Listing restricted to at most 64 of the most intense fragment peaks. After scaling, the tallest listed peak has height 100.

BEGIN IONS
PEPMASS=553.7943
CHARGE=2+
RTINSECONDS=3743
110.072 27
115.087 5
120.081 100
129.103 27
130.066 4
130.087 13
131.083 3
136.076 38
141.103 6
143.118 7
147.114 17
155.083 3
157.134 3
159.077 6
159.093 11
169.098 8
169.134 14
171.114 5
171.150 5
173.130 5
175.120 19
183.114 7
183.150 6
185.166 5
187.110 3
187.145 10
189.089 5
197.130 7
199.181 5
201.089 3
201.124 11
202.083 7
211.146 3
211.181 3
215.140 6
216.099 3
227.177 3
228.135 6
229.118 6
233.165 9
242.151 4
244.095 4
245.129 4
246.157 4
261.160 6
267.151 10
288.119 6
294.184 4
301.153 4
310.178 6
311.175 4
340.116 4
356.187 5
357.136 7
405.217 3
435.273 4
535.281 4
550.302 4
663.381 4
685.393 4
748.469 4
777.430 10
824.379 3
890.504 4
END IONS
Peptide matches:
- DTLNLDFIR 0.99
Precursor mass error: -2.5 ppm
Matched intensity: 27%
Neutral mass: 1105.574 Da
Fragment ions:
ion	m/z
immonium F	120.081
y1+	175.120
a2+	189.089
y3+	435.273
y4+	550.302
y5+	663.381
y6+	777.430
y7+	890.504

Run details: Proteolysis was carried out with trypsin. How were the ions fragmented? By HCD.